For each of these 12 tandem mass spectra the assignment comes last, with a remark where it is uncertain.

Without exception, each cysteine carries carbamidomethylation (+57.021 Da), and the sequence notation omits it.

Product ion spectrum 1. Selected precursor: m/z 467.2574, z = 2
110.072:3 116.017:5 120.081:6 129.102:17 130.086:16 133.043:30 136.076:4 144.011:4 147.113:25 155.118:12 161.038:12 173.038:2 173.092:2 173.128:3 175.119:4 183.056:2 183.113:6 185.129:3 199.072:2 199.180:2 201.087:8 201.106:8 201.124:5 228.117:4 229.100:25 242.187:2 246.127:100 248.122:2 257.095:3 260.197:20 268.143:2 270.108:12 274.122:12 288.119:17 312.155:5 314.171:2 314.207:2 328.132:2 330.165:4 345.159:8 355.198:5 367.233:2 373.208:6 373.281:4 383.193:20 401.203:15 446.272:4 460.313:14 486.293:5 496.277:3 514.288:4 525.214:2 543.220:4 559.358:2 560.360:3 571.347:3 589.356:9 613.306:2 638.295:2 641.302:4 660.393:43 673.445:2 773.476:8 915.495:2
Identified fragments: 129.102 (y1-H2O), 130.086 (y1-NH3), 133.043 (imm(C(cam))), 147.113 (y1), 185.129 (b2), 242.187 (y2-H2O), 260.197 (y2), 345.159 (b3), 373.281 (y3), 460.313 (y4), 543.220 (b5-H2O), 571.347 (y5-H2O), 589.356 (y5)
Candidate: ALCESLLK (high)

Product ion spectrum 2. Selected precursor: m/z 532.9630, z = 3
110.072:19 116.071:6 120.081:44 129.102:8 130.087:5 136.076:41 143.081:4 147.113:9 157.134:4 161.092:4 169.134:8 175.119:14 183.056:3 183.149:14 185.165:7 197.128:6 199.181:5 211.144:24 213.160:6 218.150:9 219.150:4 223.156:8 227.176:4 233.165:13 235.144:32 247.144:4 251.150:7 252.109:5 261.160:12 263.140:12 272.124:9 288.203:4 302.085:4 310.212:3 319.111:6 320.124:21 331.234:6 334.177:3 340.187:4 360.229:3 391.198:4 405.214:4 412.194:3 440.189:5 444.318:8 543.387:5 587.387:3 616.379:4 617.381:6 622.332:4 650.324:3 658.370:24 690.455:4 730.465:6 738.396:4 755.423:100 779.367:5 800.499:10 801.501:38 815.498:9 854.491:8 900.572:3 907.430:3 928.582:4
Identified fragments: 110.072 (imm(H)), 120.081 (imm(F)), 129.102 (y1-H2O), 130.087 (y1-NH3), 147.113 (y1), 161.092 (a2), 218.150 (y2), 331.234 (y3), 340.187 (internal PLE), 360.229 (internal FVL), 412.194 (a4), 440.189 (b4), 444.318 (y4), 543.387 (y5), 622.332 (a6), 650.324 (b6), 690.455 (y6), 755.423 (y13++), 779.367 (b7), 907.430 (b8)
Candidate: STNHPLEQFVLLAK (high)

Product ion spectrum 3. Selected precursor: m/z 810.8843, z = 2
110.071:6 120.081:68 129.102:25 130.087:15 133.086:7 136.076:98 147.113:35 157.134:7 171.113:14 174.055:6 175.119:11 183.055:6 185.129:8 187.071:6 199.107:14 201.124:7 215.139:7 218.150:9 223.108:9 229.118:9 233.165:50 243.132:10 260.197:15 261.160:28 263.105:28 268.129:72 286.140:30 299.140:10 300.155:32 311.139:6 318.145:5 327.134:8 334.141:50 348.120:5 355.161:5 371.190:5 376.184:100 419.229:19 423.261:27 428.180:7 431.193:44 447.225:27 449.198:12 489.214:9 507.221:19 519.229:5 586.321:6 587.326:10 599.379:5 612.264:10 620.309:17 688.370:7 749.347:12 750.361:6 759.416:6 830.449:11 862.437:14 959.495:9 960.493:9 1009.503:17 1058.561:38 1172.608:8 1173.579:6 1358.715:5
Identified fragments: 120.081 (imm(F)), 129.102 (y1-H2O), 130.087 (y1-NH3), 136.076 (imm(Y)), 147.113 (y1), 171.113 (a2), 199.107 (b2), 201.124 (y2-NH3), 215.139 (internal LE-CO), 218.150 (y2), 233.165 (internal FL-CO), 243.132 (internal LE), 261.160 (internal FL), 268.129 (b3-H2O), 286.140 (b3), 299.140 (internal YY-CO), 311.139 (internal YF), 327.134 (internal YY), 431.193 (b4-H2O), 449.198 (b4), 489.214 (y4-H2O), 507.221 (y4), 612.264 (b5), 620.309 (y5), 749.347 (y6), 862.437 (y7), 1009.503 (y8)
Candidate: [+27.9949]-GISYYFLEIECAK (fairly high)

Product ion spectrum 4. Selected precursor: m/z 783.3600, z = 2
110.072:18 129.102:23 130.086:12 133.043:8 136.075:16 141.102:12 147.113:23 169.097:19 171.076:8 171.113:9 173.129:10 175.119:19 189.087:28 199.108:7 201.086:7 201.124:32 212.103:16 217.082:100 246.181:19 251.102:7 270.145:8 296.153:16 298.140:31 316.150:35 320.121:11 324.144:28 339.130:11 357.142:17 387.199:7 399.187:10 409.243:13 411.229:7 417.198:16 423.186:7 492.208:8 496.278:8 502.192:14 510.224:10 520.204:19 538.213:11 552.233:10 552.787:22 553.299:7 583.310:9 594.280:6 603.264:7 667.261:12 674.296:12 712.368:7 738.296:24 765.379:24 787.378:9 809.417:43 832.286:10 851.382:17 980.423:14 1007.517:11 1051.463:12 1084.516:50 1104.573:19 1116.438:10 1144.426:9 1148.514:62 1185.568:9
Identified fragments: 129.102 (y1-H2O), 130.086 (y1-NH3), 141.102 (internal PA-CO), 147.113 (y1), 169.097 (internal PA), 171.113 (internal TP-CO), 173.129 (internal VT-CO), 189.087 (a2), 199.108 (internal TP), 201.086 (internal AE), 201.124 (internal VT), 217.082 (b2), 270.145 (internal TPA), 298.140 (b3-H2O), 316.150 (b3), 399.187 (b4-H2O), 417.198 (b4), 423.186 (y3), 552.233 (y4), 603.264 (y5-CH4SO), 667.261 (y5), 674.296 (y6-CH4SO), 738.296 (y6), 787.378 (y7-CH4SO), 851.382 (y7), 980.423 (y8), 1051.463 (y9), 1084.516 (y10-CH4SO), 1148.514 (y10), 1185.568 (y11-CH4SO)
Candidate: SEVTPAEIADEM[+15.9949]EK with an M+1 precursor (high)

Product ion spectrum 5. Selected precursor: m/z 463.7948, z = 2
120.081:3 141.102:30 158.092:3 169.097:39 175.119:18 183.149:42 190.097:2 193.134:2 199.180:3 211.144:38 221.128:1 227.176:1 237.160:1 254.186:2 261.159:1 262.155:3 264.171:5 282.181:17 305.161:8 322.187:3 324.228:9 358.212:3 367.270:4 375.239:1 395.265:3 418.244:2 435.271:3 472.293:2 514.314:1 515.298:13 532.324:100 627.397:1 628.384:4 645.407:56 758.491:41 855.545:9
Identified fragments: 120.081 (imm(F)), 141.102 (a2), 158.092 (y1-NH3), 169.097 (b2), 175.119 (y1), 183.149 (internal PI-CO), 199.180 (internal IL-CO), 211.144 (internal PI), 227.176 (internal IL), 254.186 (a3), 261.159 (internal LF), 264.171 (b3-H2O), 282.181 (b3), 305.161 (y2-NH3), 322.187 (y2), 324.228 (internal PIL), 358.212 (internal PLF), 367.270 (a4), 395.265 (b4), 418.244 (y3-NH3), 435.271 (y3), 514.314 (y4-H2O), 515.298 (y4-NH3), 532.324 (y4), 628.384 (y5-NH3), 645.407 (y5), 758.491 (y6), 855.545 (y7)
Candidate: APILPLFR (high)

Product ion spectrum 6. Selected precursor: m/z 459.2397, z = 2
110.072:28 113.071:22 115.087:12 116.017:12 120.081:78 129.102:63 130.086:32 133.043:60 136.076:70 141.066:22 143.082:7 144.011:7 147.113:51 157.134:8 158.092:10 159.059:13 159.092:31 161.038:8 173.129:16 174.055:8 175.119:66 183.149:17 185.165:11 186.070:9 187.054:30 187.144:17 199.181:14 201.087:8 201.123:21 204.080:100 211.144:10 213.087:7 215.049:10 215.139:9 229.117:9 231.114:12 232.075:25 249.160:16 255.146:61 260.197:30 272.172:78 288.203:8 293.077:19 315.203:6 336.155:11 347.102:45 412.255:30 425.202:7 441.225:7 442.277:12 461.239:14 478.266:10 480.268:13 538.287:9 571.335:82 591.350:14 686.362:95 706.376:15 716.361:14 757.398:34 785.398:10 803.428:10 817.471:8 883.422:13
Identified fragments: 129.102 (y1-H2O), 130.086 (y1-NH3), 147.113 (y1), 159.092 (imm(W)), 260.197 (y2), 461.239 (y3-NH3), 478.266 (y3), 591.350 (y4), 706.376 (y5), 803.428 (y6)
Candidate: NPDIW[+31.9898]LK (low)

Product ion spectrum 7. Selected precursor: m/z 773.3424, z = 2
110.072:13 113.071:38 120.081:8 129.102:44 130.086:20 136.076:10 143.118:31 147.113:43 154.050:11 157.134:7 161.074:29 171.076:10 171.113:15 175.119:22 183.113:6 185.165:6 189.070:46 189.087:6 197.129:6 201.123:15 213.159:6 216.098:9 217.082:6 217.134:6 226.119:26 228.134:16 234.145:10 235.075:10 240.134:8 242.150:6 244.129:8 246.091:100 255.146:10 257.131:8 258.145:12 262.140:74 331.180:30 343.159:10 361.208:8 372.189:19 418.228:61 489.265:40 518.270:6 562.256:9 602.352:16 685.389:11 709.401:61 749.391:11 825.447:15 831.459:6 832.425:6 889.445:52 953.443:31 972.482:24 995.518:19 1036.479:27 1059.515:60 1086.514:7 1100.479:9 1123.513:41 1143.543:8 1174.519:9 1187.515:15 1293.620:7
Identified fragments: 129.102 (y1-H2O), 130.086 (y1-NH3), 147.113 (y1), 161.074 (a2), 189.070 (b2), 228.134 (internal AGV), 240.134 (internal GLS-H2O), 242.150 (internal LAG), 244.129 (y2-H2O), 246.091 (b3), 258.145 (internal GLS), 262.140 (y2), 343.159 (internal AGVD), 361.208 (y3), 418.228 (y4), 489.265 (y5), 602.352 (y6), 953.443 (y9), 1036.479 (y10-CH4SO), 1100.479 (y10), 1123.513 (y11-CH4SO), 1187.515 (y11), 1293.620 (y13-CH4SO)
Candidate: GMGLSM[+15.9949]GM[+31.9898]MLAGVDK (low) or GMGLSM[+15.9949]GMM[+31.9898]LAGVDK (very low)
These differ only in where the modification sits.

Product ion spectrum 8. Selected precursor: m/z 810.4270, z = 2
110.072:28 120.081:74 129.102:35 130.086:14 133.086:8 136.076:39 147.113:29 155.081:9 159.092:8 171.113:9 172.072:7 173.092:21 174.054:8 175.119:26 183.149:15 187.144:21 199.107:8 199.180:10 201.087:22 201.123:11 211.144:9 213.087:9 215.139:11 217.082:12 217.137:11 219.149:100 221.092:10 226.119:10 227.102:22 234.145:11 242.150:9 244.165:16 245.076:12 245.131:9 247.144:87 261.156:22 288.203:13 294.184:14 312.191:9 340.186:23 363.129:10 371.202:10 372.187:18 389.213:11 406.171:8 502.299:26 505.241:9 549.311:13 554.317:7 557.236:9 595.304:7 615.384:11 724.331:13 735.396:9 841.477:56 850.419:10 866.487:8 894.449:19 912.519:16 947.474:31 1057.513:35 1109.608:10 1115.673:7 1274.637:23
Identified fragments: 120.081 (imm(F)), 129.102 (y1-H2O), 130.086 (y1-NH3), 147.113 (y1), 159.092 (imm(W)), 199.107 (internal PE-CO), 219.149 (a2), 227.102 (internal PE), 242.150 (internal LQ), 247.144 (b2), 261.156 (y2), 340.186 (internal PEI), 363.129 (internal GDW[+3.9949]), 371.202 (y3-H2O), 372.187 (y3-NH3), 389.213 (y3), 502.299 (y4), 615.384 (y5), 841.477 (y7), 912.519 (y8), 1274.637 (y11)
Candidate: VFVGDW[+3.9949]APEILQNK (fairly high)

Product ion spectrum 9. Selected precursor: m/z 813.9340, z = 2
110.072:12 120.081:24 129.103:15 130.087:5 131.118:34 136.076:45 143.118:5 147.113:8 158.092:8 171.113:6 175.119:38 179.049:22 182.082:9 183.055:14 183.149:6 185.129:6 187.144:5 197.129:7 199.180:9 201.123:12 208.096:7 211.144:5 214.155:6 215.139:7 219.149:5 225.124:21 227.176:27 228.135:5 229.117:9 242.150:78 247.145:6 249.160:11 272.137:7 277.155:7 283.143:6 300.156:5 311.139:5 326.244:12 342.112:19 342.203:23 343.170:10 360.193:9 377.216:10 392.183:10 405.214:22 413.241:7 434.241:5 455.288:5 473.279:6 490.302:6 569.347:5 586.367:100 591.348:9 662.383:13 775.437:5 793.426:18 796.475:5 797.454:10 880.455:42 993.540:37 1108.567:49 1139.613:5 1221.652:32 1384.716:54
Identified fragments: 136.076 (imm(Y)), 158.092 (y1-NH3), 175.119 (y1), 187.144 (internal TI-CO), 197.129 (internal TI-H2O), 201.123 (internal LS), 214.155 (a2), 215.139 (internal TI), 225.124 (b2-NH3), 229.117 (internal LD), 242.150 (b2), 249.160 (internal YL-CO), 277.155 (internal YL), 342.203 (internal LDL), 377.216 (y3), 392.183 (internal YLD), 405.214 (b3), 490.302 (y4), 591.348 (y5), 662.383 (y6), 793.426 (y7), 880.455 (y8), 993.540 (y9), 1108.567 (y10), 1221.652 (y11), 1384.716 (y12)
Candidate: LQYLDLSMATITTR with an M+1 precursor (high)

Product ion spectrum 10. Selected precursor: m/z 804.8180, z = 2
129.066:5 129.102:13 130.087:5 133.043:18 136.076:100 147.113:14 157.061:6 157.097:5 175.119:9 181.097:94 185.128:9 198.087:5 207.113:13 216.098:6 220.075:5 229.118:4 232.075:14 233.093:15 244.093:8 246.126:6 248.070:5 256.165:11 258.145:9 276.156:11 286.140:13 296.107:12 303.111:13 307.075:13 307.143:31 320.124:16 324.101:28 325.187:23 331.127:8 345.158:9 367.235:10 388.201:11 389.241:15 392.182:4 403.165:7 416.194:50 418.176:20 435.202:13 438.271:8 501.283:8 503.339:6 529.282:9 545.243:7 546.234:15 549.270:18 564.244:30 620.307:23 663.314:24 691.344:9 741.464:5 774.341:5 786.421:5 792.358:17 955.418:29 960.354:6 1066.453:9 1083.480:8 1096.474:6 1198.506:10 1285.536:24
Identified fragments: 129.102 (y1-H2O), 130.087 (y1-NH3), 133.043 (imm(C(cam))), 136.076 (imm(Y)), 147.113 (y1), 216.098 (internal N[+0.9840]Q-CO), 220.075 (internal CS-CO), 229.118 (internal EV), 244.093 (internal N[+0.9840]Q), 248.070 (internal CS), 296.107 (a2), 307.143 (y2), 324.101 (b2), 331.127 (internal SN[+0.9840]Q), 392.182 (internal YEV), 418.176 (y3-NH3), 435.202 (y3), 546.234 (y4-H2O), 564.244 (y4), 663.314 (y5), 774.341 (y6-H2O), 792.358 (y6), 955.418 (y7), 1066.453 (y8-NH3), 1083.480 (y8), 1198.506 (y9), 1285.536 (y10)
Candidate: YCSN[+0.9840]QYEVEQCK (high)

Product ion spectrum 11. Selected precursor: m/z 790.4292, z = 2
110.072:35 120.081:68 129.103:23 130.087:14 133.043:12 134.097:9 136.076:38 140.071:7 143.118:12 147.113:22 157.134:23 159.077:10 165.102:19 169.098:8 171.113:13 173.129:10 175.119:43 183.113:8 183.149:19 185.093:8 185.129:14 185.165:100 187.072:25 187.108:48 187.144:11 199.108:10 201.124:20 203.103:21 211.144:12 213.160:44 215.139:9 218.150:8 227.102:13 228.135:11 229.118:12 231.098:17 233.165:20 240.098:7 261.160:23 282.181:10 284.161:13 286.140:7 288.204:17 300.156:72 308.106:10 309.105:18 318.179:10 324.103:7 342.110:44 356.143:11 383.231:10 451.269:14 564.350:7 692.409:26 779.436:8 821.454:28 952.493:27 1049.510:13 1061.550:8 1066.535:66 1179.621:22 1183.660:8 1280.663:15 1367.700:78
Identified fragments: 136.076 (imm(Y)), 173.129 (internal IS-CO), 175.119 (y1), 183.113 (internal IS-H2O), 185.165 (a2), 187.144 (internal TL-CO), 201.124 (internal IS), 213.160 (b2), 215.139 (internal TL), 228.135 (internal LN), 282.181 (b3-H2O), 288.204 (y2), 383.231 (b4-H2O), 451.269 (y3), 564.350 (y4), 692.409 (y5), 821.454 (y6), 952.493 (y7), 1049.510 (y8-NH3), 1066.535 (y8), 1179.621 (y9), 1280.663 (y10), 1367.700 (y11)
Candidate: VISTLNMEQLYLR (high)

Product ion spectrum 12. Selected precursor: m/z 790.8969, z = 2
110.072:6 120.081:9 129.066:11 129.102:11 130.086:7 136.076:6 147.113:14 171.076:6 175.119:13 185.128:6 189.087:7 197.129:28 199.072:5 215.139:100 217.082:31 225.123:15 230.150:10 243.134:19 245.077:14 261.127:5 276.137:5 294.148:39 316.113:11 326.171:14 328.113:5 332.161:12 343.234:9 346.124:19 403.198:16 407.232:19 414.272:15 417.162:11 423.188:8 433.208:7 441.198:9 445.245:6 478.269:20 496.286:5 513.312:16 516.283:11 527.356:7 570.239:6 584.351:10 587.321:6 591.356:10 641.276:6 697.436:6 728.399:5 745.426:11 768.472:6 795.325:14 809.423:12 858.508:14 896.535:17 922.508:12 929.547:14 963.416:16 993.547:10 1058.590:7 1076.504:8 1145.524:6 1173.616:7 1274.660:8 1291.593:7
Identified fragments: 129.102 (y1-H2O), 130.086 (y1-NH3), 147.113 (y1), 215.139 (a2), 225.123 (b2-H2O), 230.150 (y2-CH4SO), 243.134 (b2), 276.137 (y2-H2O), 294.148 (y2), 316.113 (internal DEA), 326.171 (b3-H2O), 328.113 (internal TDE-H2O), 343.234 (y3-CH4SO), 346.124 (internal TDE), 403.198 (internal ALW[+31.9898]), 407.232 (y3), 414.272 (y4-CH4SO), 417.162 (internal TDEA), 441.198 (b4-H2O), 445.245 (internal LW[+31.9898]L), 478.269 (y4), 516.283 (internal ALW[+31.9898]L), 527.356 (y5-CH4SO), 570.239 (b5-H2O), 591.356 (y5), 641.276 (b6-H2O), 745.426 (y6-CH4SO), 809.423 (y6), 858.508 (y7-CH4SO), 922.508 (y7), 929.547 (y8-CH4SO), 993.547 (y8), 1058.590 (y9-CH4SO), 1173.616 (y10-CH4SO), 1274.660 (y11-CH4SO)
Candidate: EITDEALW[+31.9898]LAIM[+15.9949]K (fairly high)

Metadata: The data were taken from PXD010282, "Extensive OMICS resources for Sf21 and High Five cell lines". The study's record names Spodoptera frugiperda and Trichoplusia ni. The digesting enzyme was trypsin. Multiply charged fragments may be listed at their singly charged m/z, since the data were charge-deconvoluted.